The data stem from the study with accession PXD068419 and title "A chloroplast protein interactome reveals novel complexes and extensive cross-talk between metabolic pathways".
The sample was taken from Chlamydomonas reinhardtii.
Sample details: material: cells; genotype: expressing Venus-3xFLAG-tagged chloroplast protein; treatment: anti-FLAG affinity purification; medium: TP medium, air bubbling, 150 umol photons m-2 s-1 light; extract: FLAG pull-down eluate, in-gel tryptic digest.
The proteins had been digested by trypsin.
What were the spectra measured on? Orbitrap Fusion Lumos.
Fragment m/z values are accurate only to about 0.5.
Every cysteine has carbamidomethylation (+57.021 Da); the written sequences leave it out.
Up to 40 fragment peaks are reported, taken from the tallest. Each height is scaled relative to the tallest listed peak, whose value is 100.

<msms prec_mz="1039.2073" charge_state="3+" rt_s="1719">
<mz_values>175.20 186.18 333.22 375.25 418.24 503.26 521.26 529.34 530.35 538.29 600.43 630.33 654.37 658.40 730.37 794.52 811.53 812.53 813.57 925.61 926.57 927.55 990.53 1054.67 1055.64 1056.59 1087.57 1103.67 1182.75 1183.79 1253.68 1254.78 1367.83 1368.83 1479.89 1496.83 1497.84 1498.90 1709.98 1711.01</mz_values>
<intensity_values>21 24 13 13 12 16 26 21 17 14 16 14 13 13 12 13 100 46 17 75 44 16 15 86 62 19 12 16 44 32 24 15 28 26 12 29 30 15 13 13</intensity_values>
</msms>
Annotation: 175.20 y1+; 529.34 y4+; 600.43 y5+; 811.53 y7+; 925.61 y8+; 1054.67 y9+; 1182.75 y10+; 1253.68 y11+; 1367.83 y12+; 1496.83 y13+; 1709.98 y15+; 521.26 b4+; 658.40 b5+; 990.53 b8+; 1103.67 b9+; 654.37 b11++; 794.52 y7-NH3+; 375.25 b3-H2O+; 503.26 b4-H2O+; 630.33 a5+; 812.53 y7+ 13C; 926.57 y8+ 13C; 1055.64 y9+ 13C; 1183.79 y10+ 13C; 1254.78 y11+ 13C; 1368.83 y12+ 13C; 1497.84 y13+ 13C; 1711.01 y15+ 13C
What it could be:
* YTKQHANFLFGVNVENAKENPNALLQR 0.99
Intensity explained: 82%
From protein: Small ribosomal subunit protein uS3c (rps3, Q08365)